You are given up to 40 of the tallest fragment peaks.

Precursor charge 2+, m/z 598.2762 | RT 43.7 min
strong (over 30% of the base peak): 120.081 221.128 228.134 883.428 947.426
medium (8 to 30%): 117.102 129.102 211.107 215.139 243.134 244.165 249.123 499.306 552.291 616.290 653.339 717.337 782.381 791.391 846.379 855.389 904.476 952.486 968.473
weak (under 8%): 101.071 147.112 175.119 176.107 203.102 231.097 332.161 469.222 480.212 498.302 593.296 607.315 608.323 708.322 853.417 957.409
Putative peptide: TFTETFFM[Oxidation]R
Conf.: secure, 99%
Bond coverage: 6 of 8 | Species: Homo sapiens | Measured neutral mass: 1194.538 Da | Residues whose order the peaks leave open: T1-F2, F7-M8
What each peak is: y1 at 175.119; y3 at 469.222; y4 at 616.290; y5 at 717.337; y6 at 846.379; y7 at 947.426; b2 at 249.123; y4-CH4SO at 552.291; y5-CH4SO at 653.339; y6-CH4SO at 782.381; y7-CH4SO at 883.428; b3-H2O at 332.161; a2 at 221.128; Imm-F at 120.081

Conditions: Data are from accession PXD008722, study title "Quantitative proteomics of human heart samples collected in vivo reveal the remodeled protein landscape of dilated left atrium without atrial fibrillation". Species sampled: Homo sapiens. Sample conditions: material: right atrium biopsy; clinical group: mitral valve regurgitation; fraction: 2. Enzymatic digestion was performed using trypsin. Fragmentation: HCD; instrument: Q Exactive.